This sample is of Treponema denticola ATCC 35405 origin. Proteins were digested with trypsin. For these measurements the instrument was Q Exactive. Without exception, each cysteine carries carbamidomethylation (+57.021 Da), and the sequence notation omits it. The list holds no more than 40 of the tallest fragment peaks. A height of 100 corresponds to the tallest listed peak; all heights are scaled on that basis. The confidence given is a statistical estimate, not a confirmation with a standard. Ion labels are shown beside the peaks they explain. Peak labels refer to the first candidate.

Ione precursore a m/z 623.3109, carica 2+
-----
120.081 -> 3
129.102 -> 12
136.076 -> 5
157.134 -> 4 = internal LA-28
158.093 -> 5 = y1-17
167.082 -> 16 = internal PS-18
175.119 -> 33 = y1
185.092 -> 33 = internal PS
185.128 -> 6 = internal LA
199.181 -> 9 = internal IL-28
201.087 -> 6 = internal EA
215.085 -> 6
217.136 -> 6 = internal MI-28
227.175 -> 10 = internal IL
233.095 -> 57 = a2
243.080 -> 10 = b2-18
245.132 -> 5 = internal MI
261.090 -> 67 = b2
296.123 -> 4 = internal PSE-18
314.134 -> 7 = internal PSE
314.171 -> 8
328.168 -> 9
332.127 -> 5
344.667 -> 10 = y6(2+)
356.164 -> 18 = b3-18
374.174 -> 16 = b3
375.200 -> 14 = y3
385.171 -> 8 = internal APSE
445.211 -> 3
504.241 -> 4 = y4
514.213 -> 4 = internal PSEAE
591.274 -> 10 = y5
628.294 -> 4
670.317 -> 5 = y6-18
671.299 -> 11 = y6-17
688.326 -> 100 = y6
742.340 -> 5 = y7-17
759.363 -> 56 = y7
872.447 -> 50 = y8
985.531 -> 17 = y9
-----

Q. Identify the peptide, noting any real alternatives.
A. EMILAPSEAER (very strong)

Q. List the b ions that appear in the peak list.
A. b2 and b3.

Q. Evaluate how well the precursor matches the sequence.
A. Calculated m/z 623.3108 implies an error of +0.1 ppm.

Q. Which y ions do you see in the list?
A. y1, y3, y4, y5, y6, y7, y8 and y9.